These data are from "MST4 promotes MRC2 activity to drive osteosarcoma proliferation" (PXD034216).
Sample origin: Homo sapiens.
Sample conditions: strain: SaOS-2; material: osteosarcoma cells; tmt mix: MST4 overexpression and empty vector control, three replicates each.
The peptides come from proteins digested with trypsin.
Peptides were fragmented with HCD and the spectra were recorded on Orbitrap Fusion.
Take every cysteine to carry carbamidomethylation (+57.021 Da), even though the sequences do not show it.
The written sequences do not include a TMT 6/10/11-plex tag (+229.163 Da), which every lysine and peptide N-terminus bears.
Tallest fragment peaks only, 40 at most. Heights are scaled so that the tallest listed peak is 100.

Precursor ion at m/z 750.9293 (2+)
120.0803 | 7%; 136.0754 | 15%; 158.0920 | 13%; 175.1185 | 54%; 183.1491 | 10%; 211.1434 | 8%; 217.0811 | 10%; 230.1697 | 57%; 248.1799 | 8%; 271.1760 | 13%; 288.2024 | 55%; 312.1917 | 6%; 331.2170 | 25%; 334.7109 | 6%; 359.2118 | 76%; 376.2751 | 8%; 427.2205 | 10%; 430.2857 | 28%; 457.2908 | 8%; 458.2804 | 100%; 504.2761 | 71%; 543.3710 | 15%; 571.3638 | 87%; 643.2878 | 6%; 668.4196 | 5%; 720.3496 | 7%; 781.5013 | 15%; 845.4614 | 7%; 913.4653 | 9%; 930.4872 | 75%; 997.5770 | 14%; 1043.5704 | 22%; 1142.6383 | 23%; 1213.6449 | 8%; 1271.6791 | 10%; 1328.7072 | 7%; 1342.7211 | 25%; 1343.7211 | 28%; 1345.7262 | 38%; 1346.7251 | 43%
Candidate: EVIPITDSELR
Chance of being right: 99%
Elemental formula: C63[13C]4H114N15[15N]O22 | Share of listed intensity explained: 80% | From protein: Serine/threonine-protein phosphatase 4 regulatory subunit 3B (PPP4R3B, Q5MIZ7) | Residues: 250-260 | Taxon: Homo sapiens | Stretches of unproven order: T6-D7, S8-E9
Peaks accounted for: 158.0920 (y1-NH3) | 175.1185 (y1) | 183.1491 (internal-IP-CO) | 211.1434 (internal-IP) | 217.0811 (internal-TD) | 230.1697 (whole tag) | 271.1760 (y2-NH3) | 288.2024 (y2) | 312.1917 (internal-PIT) | 331.2170 (a1) | 359.2118 (b1) | 427.2205 (internal-PITD) | 430.2857 (a2) | 458.2804 (b2) | 504.2761 (y4) | 543.3710 (a3) | 571.3638 (b3) | 643.2878 (internal-PITDSE) | 668.4196 (b4) | 720.3496 (y6) | 781.5013 (b5) | 913.4653 (y8-NH3) | 930.4872 (y8) | 997.5770 (b7) | 1043.5704 (y9) | 1142.6383 (y10) | 1213.6449 (b9)